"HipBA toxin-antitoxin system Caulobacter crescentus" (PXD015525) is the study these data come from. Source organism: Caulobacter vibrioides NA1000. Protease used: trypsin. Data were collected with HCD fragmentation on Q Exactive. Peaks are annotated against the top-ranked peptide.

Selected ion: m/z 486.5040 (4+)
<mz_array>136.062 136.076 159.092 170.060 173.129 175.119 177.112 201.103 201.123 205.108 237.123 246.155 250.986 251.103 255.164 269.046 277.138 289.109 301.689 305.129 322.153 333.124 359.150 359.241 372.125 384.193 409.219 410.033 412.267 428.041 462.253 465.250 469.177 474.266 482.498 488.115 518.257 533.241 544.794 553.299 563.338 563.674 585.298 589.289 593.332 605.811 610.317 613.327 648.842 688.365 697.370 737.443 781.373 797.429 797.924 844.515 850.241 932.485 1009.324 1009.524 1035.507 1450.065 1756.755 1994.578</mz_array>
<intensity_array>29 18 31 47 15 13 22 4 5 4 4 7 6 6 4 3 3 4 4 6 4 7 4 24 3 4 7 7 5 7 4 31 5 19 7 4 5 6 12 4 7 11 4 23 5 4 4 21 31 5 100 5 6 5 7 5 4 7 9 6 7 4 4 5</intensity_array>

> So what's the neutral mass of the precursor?
The neutral mass is 1941.987 Da, from (m/z − 1.00728) × 4.

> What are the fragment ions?
y1 = 175.12; y2 = 246.16; y3 = 359.24; y4 = 474.27; y5 = 589.29; y6 = 688.37; y8 = 932.49; y9^2 = 544.79; y10^2 = 613.33; y10^3 = 409.22; y11^2 = 648.84; y12^2 = 697.37; y12^3 = 465.25; y14^2 = 797.43; a2 = 322.15; int SI-CO = 173.13; int SI = 201.12; int YS = 251.10; imm Y = 136.08; imm W = 159.09; y14^2 isotope = 797.92

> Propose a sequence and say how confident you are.
WYSIPAHRPFVDDLAR
Est. probability: 99%

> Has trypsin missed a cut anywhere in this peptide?
No.

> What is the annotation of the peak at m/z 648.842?
m/z 648.842 is assigned as y11^2, that is, the last 11 residues (AHRPFVDDLAR), charge 2+.

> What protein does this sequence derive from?
ATP-dependent nuclease subunit B AddB (addB, A0A0H3CC48), residues 15 to 30.